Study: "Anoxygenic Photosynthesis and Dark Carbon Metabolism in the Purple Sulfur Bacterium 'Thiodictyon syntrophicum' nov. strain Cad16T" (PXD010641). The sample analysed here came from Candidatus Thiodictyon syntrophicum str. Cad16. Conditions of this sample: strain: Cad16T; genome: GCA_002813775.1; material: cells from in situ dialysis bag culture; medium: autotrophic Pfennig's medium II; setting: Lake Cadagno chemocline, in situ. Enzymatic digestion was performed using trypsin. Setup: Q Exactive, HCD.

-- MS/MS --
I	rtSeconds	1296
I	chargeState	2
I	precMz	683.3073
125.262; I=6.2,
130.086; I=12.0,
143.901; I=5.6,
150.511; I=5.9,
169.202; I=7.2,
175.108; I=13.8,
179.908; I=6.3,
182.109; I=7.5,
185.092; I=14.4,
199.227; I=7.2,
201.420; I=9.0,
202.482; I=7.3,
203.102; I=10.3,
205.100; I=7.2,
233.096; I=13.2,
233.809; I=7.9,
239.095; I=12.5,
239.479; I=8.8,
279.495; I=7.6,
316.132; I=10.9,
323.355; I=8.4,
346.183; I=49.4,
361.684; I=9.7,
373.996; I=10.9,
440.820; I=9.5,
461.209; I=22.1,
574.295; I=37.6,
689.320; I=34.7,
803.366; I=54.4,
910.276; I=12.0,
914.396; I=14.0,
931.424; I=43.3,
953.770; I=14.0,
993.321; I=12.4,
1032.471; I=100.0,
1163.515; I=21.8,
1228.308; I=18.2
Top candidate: TTMTQNDLDNGR, 0.99
Modified residues: none | Formula: C52H88N18O23S | Share of listed intensity explained: 68% | Bonds covered: 8 of 11 | Protein match: Phage tail protein (THSYN_15330, A0A2K8U9E4) | Position in protein: 590-601 | Species: Candidatus Thiodictyon | Neutral mass: 1364.600 Da | Order taken from the database: N10-R12
Ion assignments: a2 175.108; b2-H2O 185.092; b2 203.102; int TM-CO 205.100; int TM 233.096; b3-H2O 316.132; y3 346.183; y4 461.209; y5 574.295; y6 689.320; y7 803.366; y8-NH3 914.396; y8 931.424; y9 1032.471; y10 1163.515